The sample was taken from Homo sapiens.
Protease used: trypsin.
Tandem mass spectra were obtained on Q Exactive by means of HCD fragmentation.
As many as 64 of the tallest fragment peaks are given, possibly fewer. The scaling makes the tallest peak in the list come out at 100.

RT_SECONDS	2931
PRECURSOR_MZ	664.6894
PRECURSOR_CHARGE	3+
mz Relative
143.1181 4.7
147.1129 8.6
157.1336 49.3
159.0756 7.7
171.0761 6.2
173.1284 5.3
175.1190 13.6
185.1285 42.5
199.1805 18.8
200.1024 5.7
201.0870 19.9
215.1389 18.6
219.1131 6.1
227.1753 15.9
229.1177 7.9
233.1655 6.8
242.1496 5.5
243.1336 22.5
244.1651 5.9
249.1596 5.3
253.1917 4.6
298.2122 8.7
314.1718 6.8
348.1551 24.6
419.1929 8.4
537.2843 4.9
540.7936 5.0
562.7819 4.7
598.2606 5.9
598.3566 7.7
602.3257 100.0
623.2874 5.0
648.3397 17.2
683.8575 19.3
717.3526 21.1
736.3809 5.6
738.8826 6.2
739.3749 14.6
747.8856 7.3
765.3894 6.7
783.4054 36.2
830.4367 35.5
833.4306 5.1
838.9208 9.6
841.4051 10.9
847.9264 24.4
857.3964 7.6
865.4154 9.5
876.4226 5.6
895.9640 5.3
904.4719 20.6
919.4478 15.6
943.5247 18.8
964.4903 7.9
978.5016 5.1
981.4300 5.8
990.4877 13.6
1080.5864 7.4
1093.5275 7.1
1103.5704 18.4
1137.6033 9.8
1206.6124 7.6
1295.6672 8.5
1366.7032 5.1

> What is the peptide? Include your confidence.
ALLEAQAGTGHIIDPATSAR (0.99)

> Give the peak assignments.
a2 157.1336 | internal GT 159.0756 | y1 175.1190 | b2 185.1285 | internal LL-CO 199.1805 | internal AQ 200.1024 | internal EA 201.0870 | internal LE-CO 215.1389 | internal LL 227.1753 | internal ID 229.1177 | internal LE 243.1336 | b3 298.2122 | internal LEA 314.1718 | y10++ 540.7936 | y6 602.3257 | y13++ 648.3397 | y14++ 683.8575 | y7 717.3526 | y15-H2O++ 738.8826 | y15-NH3++ 739.3749 | y15++ 747.8856 | y16++ 783.4054 | y8 830.4367 | y17-H2O++ 838.9208 | y17++ 847.9264 | y18-NH3++ 895.9640 | y18++ 904.4719 | y9 943.5247 | y10 1080.5864 | y11 1137.6033 | y13 1295.6672 | y14 1366.7032

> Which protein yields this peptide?
Plectin (PLEC, Q15149), residues 3193 to 3212.